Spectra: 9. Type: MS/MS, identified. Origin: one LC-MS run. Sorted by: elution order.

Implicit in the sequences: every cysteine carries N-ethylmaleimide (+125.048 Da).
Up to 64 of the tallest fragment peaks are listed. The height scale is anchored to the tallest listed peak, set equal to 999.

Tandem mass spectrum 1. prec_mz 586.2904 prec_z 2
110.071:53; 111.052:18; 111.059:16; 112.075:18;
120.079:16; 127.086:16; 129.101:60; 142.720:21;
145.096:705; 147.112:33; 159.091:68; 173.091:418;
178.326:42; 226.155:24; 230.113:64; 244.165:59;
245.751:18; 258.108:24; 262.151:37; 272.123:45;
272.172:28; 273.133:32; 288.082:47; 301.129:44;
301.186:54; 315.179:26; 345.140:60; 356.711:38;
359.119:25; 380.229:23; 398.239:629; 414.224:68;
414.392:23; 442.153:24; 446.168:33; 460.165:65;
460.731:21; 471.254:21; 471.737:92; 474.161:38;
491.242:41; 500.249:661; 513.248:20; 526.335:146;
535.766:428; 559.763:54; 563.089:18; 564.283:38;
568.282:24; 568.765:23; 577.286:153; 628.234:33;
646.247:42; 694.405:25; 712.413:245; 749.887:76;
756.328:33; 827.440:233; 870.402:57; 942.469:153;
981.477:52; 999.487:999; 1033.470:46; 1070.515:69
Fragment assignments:
y1-H2O+ 129.101
a2+ 145.096
y1+ 147.112
imm W 159.091
b2+ 173.091
y2-H2O+ 226.155
b3+ 230.113
y2+ 244.165
GDD internal 288.082
y3+ 301.186
WK internal 315.179
b4+ 345.140
y6++ 356.711
AGDD internal 359.119
y4-H2O+ 380.229
y4+ 398.239
y7++ 414.224
b5-H2O+ 442.153
b5+ 460.165
y8++ 471.737
GDDW internal 474.161
y9-H2O++ 491.242
y9++ 500.249
y5+ 526.335
y10++ 535.766
prec-H2O++ 577.286
b6-H2O+ 628.234
b6+ 646.247
y6+ 712.413
b7-H2O+ 756.328
y7+ 827.440
y8+ 942.469
y9-H2O+ 981.477
y9+ 999.487
y10+ 1070.515
Best match: TAGDDWKPGPK (99%)
Precursor mass error: -0.6 ppm; Explained intensity: 87%; Protein's organism: Rhodotorula toruloides; Order not shown by the fragments: none

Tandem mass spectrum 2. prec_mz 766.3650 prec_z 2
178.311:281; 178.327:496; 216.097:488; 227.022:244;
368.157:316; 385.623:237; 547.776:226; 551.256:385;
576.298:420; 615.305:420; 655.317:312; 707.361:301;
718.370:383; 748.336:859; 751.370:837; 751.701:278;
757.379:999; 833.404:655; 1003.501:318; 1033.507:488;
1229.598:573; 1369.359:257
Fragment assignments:
b2+ 216.097
y13++ 615.305
y8+ 718.370
y9+ 833.404
y11+ 1003.501
y13+ 1229.598
Best match: SQSPEAVDGPSSSVGK (90%)
Precursor mass error: -0.5 ppm; Explained intensity: 29%; Order not shown by the fragments: S1-Q2, P4-E5, A6-V7, G9-K16

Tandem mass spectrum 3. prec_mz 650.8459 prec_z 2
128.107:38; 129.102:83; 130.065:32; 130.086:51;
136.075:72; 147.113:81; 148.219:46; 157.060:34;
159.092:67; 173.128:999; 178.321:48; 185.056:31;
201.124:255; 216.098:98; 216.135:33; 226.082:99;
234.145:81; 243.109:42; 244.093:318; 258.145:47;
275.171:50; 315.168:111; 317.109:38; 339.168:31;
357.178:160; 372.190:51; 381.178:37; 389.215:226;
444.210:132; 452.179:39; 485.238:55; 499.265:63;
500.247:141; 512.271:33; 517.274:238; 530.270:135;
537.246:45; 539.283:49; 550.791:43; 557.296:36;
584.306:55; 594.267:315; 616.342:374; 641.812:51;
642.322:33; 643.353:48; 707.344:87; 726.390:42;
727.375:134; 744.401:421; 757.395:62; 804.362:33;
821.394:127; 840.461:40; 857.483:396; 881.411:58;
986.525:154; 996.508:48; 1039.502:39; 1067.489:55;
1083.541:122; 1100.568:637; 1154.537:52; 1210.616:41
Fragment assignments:
y1-H2O+ 129.102
y1-NH3+ 130.086
y1+ 147.113
a2+ 173.128
b2+ 201.124
NE-CO internal 216.098
NE-H2O internal 226.082
QN internal 243.109
NE internal 244.093
y2-NH3+ 258.145
y2+ 275.171
b3+ 315.168
NEL-H2O internal 339.168
NEL internal 357.178
y3-NH3+ 372.190
y3+ 389.215
b4+ 444.210
NELQ internal 485.238
y4-H2O+ 499.265
y4-NH3+ 500.247
y4+ 517.274
b5-H2O+ 539.283
y9++ 550.791
b5+ 557.296
y5+ 616.342
y6-NH3+ 727.375
y6+ 744.401
y7-NH3+ 840.461
y7+ 857.483
y8+ 986.525
y9-NH3+ 1083.541
y9+ 1100.568
Best match: TVNELQVQNQK (99%)
Precursor mass error: -0.8 ppm; Explained intensity: 75%; Order not shown by the fragments: T1-V2

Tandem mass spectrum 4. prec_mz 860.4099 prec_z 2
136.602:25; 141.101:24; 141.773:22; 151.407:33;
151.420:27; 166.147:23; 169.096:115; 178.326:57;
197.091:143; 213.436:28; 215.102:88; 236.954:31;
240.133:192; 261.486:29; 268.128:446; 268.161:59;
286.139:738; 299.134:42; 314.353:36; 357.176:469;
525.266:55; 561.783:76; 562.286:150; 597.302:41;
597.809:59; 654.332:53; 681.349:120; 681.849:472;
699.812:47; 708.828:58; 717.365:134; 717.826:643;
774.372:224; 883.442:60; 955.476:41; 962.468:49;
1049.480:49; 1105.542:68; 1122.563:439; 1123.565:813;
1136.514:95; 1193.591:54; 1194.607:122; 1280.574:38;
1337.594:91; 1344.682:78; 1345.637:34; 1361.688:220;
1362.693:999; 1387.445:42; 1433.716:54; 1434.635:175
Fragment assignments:
b3-H2O+ 268.161
y16-H2O++ 708.828
y16++ 717.826
y8+ 774.372
y10+ 962.468
y11+ 1049.480
y12+ 1136.514
y14+ 1280.574
y15+ 1337.594
y16+ 1434.635
Best match: ATLPGGSSSTSPSGAASER (90%)
Precursor mass error: -1.1 ppm; Explained intensity: 18%; Protein's organism: Rhodotorula toruloides; Order not shown by the fragments: A1-L3, G6-S7, T10-S11, P12-R19

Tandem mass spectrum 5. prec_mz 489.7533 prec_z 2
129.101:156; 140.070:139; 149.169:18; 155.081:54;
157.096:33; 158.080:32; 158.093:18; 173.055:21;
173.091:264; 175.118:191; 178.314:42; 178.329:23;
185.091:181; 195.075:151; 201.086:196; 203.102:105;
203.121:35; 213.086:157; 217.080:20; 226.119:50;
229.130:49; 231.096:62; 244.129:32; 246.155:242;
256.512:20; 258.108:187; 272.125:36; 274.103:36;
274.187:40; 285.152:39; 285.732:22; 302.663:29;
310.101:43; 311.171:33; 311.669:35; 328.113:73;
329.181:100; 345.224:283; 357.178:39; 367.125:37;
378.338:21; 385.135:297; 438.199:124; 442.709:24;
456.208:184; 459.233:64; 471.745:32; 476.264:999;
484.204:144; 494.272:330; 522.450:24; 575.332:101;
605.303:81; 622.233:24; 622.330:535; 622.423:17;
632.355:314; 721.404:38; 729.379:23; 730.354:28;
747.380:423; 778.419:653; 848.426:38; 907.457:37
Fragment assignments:
y1-NH3+ 158.093
a2+ 173.091
y1+ 175.118
b2+ 201.086
b3+ 258.108
y2+ 274.187
y5++ 311.669
a4+ 329.181
b4+ 357.178
y4+ 494.272
y5-NH3+ 605.303
y5+ 622.330
y6+ 721.404
y7+ 778.419
y8+ 907.457
Best match: AEGVQGYVR (99%)
Precursor mass error: -1.0 ppm; Explained intensity: 35%; Order not shown by the fragments: G6-Y7
Probably co-isolated: ETDGVMVAR (2+, m/z 489.24): b2+ 231.096, y2+ 246.155, y3+ 345.224, y4+ 476.264, y5+ 575.332, y6+ 632.355, y7+ 747.380, y8+ 848.426

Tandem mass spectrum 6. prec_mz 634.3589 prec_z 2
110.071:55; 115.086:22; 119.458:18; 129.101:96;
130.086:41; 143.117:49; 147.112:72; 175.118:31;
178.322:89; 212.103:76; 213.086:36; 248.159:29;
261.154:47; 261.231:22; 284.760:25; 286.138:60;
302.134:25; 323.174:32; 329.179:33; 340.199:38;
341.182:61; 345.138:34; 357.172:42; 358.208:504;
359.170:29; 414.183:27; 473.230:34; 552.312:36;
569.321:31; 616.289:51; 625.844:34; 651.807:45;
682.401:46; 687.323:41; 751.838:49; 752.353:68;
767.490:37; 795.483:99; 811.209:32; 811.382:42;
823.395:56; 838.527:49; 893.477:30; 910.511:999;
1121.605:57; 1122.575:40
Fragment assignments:
y1-H2O+ 129.101
y1-NH3+ 130.086
y1+ 147.112
PN internal 212.103
DP internal 213.086
y2+ 261.154
y3-H2O+ 340.199
y3-NH3+ 341.182
y3+ 358.208
y4+ 473.230
b10-H2O++ 552.312
b5+ 569.321
prec-NH3++ 625.844
b6+ 682.401
a7+ 767.490
b7+ 795.483
b8-NH3+ 893.477
b8+ 910.511
b10+ 1121.605
Best match: IRNANLLDPNK (99%)
Precursor mass error: -0.9 ppm; Explained intensity: 68%; Order not shown by the fragments: I1-N5

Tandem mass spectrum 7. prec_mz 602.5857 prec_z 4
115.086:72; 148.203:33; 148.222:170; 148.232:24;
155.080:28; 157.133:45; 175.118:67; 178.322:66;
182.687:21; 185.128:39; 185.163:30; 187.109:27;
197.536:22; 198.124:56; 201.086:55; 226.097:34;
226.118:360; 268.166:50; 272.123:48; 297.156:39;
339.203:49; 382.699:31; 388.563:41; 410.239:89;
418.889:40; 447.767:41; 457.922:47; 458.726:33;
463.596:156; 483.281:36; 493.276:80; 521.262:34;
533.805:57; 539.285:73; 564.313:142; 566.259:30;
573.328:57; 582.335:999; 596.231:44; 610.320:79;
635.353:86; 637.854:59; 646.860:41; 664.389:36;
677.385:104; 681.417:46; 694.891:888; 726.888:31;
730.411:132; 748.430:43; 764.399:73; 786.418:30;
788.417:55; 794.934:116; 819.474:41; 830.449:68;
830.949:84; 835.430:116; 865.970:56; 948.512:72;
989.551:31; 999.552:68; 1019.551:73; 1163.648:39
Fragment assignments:
PG internal 155.080
a2+ 157.133
y1+ 175.118
b2+ 185.128
PQ-CO internal 198.124
AE internal 201.086
PQ internal 226.118
PGI internal 268.166
AAE internal 272.123
APQ internal 297.156
PGIA internal 339.203
y12+++ 388.563
b4+ 410.239
y9++ 447.767
y14+++ 463.596
y10++ 483.281
PQPGI internal 493.276
y11++ 533.805
PGIAAE internal 539.285
b6+ 564.313
y12-H2O++ 573.328
y12++ 582.335
y13-NH3++ 637.854
y6-NH3+ 664.389
b7+ 677.385
y6+ 681.417
y14++ 694.891
y15++ 730.411
b8+ 748.430
y16-NH3++ 786.418
y16++ 794.934
b9+ 819.474
y17++ 830.449
y17++ isotope 830.949
y18++ 865.970
b10+ 948.512
y21++ 999.552
b11+ 1019.551
y12+ 1163.648
Best match: LAPQPGIAAEAPQPTAAAAPVPGRR (99%)
Precursor mass error: +0.2 ppm; Explained intensity: 78%; Order not shown by the fragments: L1-A2, P3-Q4, P5-G6, P12-Q13, P20-R24

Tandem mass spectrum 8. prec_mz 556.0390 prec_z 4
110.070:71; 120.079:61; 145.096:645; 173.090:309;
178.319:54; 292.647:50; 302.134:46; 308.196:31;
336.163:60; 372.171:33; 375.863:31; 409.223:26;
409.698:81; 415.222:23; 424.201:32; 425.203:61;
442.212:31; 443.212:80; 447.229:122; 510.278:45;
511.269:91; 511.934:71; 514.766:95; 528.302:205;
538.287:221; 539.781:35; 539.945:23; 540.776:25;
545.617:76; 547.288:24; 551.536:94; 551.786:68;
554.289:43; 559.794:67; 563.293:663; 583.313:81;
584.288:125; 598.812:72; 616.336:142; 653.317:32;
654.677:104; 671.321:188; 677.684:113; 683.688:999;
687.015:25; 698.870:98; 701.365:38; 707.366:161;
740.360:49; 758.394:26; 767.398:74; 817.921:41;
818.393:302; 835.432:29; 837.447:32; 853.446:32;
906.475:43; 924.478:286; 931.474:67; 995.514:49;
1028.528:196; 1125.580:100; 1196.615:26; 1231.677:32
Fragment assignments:
imm H 110.070
imm F 120.079
a2+ 145.096
b2+ 173.090
y5++ 292.647
SDV internal 302.134
PPI internal 308.196
y6++ 336.163
y10+++ 375.863
y7++ 409.698
y4+ 447.229
y14+++ 511.934
y9++ 514.766
b11-H2O++ 539.781
y15+++ 545.617
prec-H2O++++ 551.536
prec-NH3++++ 551.786
y10-H2O++ 554.289
y10++ 563.293
y16+++ 583.313
y5+ 584.288
y11++ 598.812
y17+++ 616.336
y6-H2O+ 653.317
y18+++ 654.677
y6+ 671.321
y19+++ 683.688
y13++ 698.870
y20+++ 707.366
y14-H2O++ 758.394
y14++ 767.398
y15++ 817.921
y7+ 818.393
y8+ 931.474
y9+ 1028.528
y10+ 1125.580
y11+ 1196.615
Best match: TASDVLTHSLAPPIFSHSNAR (99%)
Precursor mass error: -0.8 ppm; Explained intensity: 76%; Order not shown by the fragments: S9-L10, S18-R21

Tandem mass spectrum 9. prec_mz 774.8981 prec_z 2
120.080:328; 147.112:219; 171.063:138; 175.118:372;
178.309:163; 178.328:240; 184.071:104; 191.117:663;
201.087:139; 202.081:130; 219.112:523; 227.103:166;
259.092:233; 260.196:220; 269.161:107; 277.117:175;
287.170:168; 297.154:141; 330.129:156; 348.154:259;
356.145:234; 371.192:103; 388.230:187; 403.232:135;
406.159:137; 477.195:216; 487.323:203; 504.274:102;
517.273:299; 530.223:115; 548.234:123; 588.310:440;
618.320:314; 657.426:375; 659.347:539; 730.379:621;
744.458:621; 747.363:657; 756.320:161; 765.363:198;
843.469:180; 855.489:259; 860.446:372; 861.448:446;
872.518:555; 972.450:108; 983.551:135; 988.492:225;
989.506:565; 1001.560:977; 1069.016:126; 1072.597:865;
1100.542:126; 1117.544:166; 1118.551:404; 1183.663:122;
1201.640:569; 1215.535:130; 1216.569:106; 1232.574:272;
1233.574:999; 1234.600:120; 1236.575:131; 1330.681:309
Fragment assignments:
imm F 120.080
y1+ 147.112
a2+ 191.117
EA internal 201.087
b2+ 219.112
EE internal 259.092
y2+ 260.196
FE internal 277.117
EEA internal 330.129
b3+ 348.154
FEE internal 406.159
b4+ 477.195
y4+ 487.323
b5-H2O+ 530.223
b5+ 548.234
y6+ 657.426
y13-H2O++ 730.379
y7+ 744.458
y8-NH3+ 855.489
y8+ 872.518
y9-H2O+ 983.551
y9+ 1001.560
y10+ 1072.597
y11+ 1201.640
y12+ 1330.681
Best match: AFEEAEQSGLNLLK (99%)
Precursor mass error: -1.0 ppm; Explained intensity: 48%; Order not shown by the fragments: A1-F2, G9-L10, N11-L12

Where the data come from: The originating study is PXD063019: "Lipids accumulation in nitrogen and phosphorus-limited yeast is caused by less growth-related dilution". Species in the dataset: Yarrowia lipolytica and Rhodotorula toruloides. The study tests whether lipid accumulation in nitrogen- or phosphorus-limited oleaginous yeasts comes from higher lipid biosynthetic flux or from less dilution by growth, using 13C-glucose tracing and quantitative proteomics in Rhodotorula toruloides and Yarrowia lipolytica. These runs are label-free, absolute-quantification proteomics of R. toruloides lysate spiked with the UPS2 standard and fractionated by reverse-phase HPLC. The sample was digested using trypsin. The peptide ions were fragmented by HCD.